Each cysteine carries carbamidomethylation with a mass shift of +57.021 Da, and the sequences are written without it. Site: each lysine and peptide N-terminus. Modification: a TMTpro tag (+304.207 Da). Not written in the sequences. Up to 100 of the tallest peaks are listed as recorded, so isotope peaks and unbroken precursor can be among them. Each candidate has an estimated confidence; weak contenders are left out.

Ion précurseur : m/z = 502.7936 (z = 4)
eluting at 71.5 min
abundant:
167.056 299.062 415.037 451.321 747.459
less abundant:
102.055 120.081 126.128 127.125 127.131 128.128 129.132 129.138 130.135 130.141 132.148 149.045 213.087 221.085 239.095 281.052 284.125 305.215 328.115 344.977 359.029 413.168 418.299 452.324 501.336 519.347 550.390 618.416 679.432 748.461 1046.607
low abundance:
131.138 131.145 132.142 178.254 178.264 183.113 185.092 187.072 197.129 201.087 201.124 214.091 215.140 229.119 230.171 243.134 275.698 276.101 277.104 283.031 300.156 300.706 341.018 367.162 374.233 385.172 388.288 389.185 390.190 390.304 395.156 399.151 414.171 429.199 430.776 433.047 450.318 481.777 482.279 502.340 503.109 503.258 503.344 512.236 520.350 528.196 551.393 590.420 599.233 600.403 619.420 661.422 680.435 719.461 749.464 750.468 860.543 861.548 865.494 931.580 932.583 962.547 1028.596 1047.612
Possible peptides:
* LTVELADPDAEVK - very strong, 99%
Theoretical neutral mass: 2007.1385 Da | Precursor mass error: +3.4 ppm | Matched intensity: 49% | Bonds covered: 12 of 12 | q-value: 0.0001 | Protein match: Myosin-binding protein C, cardiac-type (Mybpc3, O70468) | Species: Mus musculus | Residues whose order the peaks leave open: none
Peak assignments: [(451.321, "y(1)"), (550.390, "y(2)"), (275.698, "y(2) 2+"), (679.432, "y(3)"), (750.468, "y(4)"), (865.494, "y(5)"), (962.547, "y(6)"), (481.777, "y(6) 2+"), (418.299, "b(1)"), (519.347, "b(2)"), (618.416, "b(3)"), (747.459, "b(4)"), (860.543, "b(5)"), (931.580, "b(6)"), (1046.607, "b(7)"), (661.422, "y(3)-H2O"), (600.403, "b(3)-H2O"), (1028.596, "b(7)-H2O"), (390.304, "a(1)"), (590.420, "a(3)"), (719.461, "a(4)"), (284.125, "int ADP"), (300.156, "int LAD"), (328.115, "int DPD"), (399.151, "int ADPD"), (413.168, "int PDAE"), (429.199, "int ELAD"), (512.236, "int PDAEV"), (102.055, "imm E"), (305.215, "intact tag"), (126.128, "reporter ion"), (127.125, "reporter ion"), (127.131, "reporter ion"), (128.128, "reporter ion"), (129.132, "reporter ion"), (129.138, "reporter ion"), (130.135, "reporter ion"), (130.141, "reporter ion"), (131.138, "reporter ion"), (131.145, "reporter ion"), (132.142, "reporter ion"), (132.148, "reporter ion"), (414.171, "int PDAE iso1"), (452.324, "y(1) iso1"), (482.279, "y(6) 2+ iso1"), (520.350, "b(2) iso1"), (551.393, "y(2) iso1"), (619.420, "b(3) iso1"), (680.435, "y(3) iso1"), (748.461, "b(4) iso1"), (749.464, "b(4) iso2"), (861.548, "b(5) iso1"), (932.583, "b(6) iso1"), (1047.612, "b(7) iso1")]

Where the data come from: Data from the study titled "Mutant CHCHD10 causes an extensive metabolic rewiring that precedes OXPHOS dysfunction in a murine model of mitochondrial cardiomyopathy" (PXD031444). Origin (species): Mus musculus. The sample: material: heart. Digest: trypsin. The fragmentation method was HCD, and the measurements were made on Orbitrap Fusion Lumos.